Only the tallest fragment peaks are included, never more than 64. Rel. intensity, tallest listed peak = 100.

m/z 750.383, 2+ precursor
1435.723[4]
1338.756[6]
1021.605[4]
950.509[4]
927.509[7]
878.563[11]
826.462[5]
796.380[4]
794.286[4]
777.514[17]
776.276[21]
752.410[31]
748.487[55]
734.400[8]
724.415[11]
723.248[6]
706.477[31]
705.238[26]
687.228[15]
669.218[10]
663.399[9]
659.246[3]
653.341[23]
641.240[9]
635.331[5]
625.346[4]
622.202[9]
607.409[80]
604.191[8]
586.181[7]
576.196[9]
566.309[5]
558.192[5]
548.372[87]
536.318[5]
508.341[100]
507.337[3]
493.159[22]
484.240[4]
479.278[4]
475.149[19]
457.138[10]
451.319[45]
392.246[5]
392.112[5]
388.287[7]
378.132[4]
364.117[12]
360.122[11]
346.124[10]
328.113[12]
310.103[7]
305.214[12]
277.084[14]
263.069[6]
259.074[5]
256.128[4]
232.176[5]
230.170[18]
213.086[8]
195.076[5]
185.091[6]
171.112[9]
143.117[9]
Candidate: [+42.0106]-STDM[+15.9949]ETAVVGK[+304.2071] (confidence 99%)
Formula: C56[13C]7H107N13[15N]2O24S
Calculated monoisotopic mass: 1498.7510 Da
Share of listed intensity explained: 56%
Backbone bonds with an ion: 9 of 10
Neutral mass: 1498.751 Da
Residues whose order the peaks leave open: S1-T2
Marked peaks:
1435.723[4] "none"
1338.756[6] "none"
1021.605[4] "none"
950.509[4] "none"
927.509[7] "none"
878.563[11] "y6"
826.462[5] "none"
796.380[4] "none"
794.286[4] "b7"
777.514[17] "y5"
776.276[21] "b7-H2O"
752.410[31] "none"
748.487[55] "none"
734.400[8] "none"
724.415[11] "none"
723.248[6] "b6"
706.477[31] "y4"
705.238[26] "b6-H2O"
687.228[15] "none"
669.218[10] "none"
663.399[9] "none"
659.246[3] "b6-CH4SO"
653.341[23] "none"
641.240[9] "none"
635.331[5] "y9²⁺"
625.346[4] "none"
622.202[9] "b5"
607.409[80] "y3"
604.191[8] "b5-H2O"
586.181[7] "none"
576.196[9] "none"
566.309[5] "none"
558.192[5] "none"
548.372[87] "none"
536.318[5] "none"
508.341[100] "y2"
507.337[3] "none"
493.159[22] "b4"
484.240[4] "none"
479.278[4] "none"
475.149[19] "b4-H2O"
457.138[10] "none"
451.319[45] "y1"
392.246[5] "none"
392.112[5] "int. DM[+15.9949]E"
388.287[7] "none"
378.132[4] "int. M[+15.9949]ET"
364.117[12] "int. TDM[+15.9949]"
360.122[11] "int. M[+15.9949]ET-H2O"
346.124[10] "b3"
328.113[12] "b3-H2O"
310.103[7] "none"
305.214[12] "intact tag"
277.084[14] "int. M[+15.9949]E"
263.069[6] "int. DM[+15.9949]"
259.074[5] "int. M[+15.9949]E-H2O"
256.128[4] "none"
232.176[5] "none"
230.170[18] "none"
213.086[8] "b2-H2O"
195.076[5] "none"
185.091[6] "none"
171.112[9] "int. AV"
143.117[9] "int. AV-CO"

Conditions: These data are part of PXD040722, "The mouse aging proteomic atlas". Sample origin: Mus musculus. The sample: strain: C57BL/6J; genotype: wild type; mixed in run: ages 6, 15, 24 and 30 months. Enzymatic digestion was performed using trypsin. Spectra were acquired on Orbitrap Fusion Lumos.